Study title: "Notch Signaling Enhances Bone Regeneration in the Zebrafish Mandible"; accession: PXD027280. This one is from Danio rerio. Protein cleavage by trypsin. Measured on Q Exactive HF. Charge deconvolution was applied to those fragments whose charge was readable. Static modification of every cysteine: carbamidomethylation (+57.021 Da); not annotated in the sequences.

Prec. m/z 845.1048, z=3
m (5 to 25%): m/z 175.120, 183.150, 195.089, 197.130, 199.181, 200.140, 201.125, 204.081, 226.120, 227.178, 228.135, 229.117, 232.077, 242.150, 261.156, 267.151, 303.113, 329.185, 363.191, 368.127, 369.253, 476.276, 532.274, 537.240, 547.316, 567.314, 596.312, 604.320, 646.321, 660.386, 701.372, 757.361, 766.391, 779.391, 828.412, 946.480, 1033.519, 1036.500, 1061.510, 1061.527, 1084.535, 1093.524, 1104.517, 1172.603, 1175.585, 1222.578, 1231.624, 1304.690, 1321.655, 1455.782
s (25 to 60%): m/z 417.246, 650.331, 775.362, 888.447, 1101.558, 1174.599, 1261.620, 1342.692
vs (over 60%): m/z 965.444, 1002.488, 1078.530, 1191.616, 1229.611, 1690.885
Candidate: GHLDNISNNLLIGAVNIENDGVNK, 99%
Calculated mass: 2532.2932 Da | Precursor error: -0.3 ppm | Intensity explained: 67% | Bond coverage: 16 of 23 | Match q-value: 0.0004 | Taxon: Danio rerio | Observed mass: 2532.293 Da | Residues the ladder does not order: G1-H2, L3-N5, S7-N9, G21-V22, N23-K24
Fragment annotation:
195.089	b(2)
199.181	int. LL-CO
200.140	int. NI-CO
201.125	int. IS
227.178	int. LL
228.135	int. NI
229.117	int. LD
242.150	int. IGA
261.156	y(2)
417.246	y(4)
532.274	y(5)
537.240	b(5)
596.312	b(11) 2+
646.321	y(6)
650.331	b(6)
757.361	y(7)-H2O
775.362	y(7)
888.447	y(8)
965.444	b(9)
1002.488	y(9)
1061.510	b(10)-NH3
1078.530	b(10)
1084.535	y(10)-NH3
1101.558	y(10)
1172.603	y(11)
1174.599	b(11)-NH3
1191.616	b(11)
1229.611	y(12)
1304.690	b(12)
1342.692	y(13)
1455.782	y(14)